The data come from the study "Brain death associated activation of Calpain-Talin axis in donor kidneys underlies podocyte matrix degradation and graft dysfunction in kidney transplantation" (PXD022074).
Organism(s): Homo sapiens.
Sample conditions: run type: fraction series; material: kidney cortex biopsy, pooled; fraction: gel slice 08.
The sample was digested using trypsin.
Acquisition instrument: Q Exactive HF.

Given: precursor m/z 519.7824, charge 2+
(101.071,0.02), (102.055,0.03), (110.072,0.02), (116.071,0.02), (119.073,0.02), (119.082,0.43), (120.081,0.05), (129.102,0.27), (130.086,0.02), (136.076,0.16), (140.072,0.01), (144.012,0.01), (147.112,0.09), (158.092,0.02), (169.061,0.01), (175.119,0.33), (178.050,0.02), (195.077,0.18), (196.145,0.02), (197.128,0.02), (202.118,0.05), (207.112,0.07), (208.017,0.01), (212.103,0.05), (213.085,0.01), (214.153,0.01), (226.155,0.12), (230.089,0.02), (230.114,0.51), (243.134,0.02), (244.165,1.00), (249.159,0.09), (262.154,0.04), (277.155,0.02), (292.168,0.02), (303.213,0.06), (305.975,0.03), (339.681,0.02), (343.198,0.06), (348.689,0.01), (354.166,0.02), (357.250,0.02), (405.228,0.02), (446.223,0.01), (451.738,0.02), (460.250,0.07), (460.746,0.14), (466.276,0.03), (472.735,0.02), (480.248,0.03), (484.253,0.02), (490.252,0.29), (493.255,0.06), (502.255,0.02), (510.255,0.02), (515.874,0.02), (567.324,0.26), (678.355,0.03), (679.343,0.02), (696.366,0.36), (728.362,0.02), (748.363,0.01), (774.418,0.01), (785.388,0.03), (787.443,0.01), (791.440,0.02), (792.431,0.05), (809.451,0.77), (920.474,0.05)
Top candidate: TQLETYKR
Conf.: 99%
Elemental formula: C45H75N13O15
Theoretical neutral mass: 1037.5506 Da
Explained intensity: 49%
Backbone bonds with an ion: 6 of 7
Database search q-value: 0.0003
Species: Homo sapiens
Residues whose order the peaks leave open: T1-Q2
Annotated peaks: 101.071 = Q immonium, 102.055 = E immonium, 136.076 = Y immonium, 158.092 = y1-17, 175.119 = y1, 202.118 = a2, 212.103 = b2-18, 213.085 = b2-17, 230.114 = b2, 243.134 = internal LE, 292.168 = internal YK, 303.213 = y2, 339.681 = y5-18(2+), 343.198 = b3, 348.689 = y5(2+), 405.228 = y6(2+), 460.250 = y7-18(2+), 460.746 = y7-17(2+), 466.276 = y3, 567.324 = y4, 678.355 = y5-18, 679.343 = y5-17, 696.366 = y5, 791.440 = y6-18, 792.431 = y6-17, 809.451 = y6, 920.474 = y7-17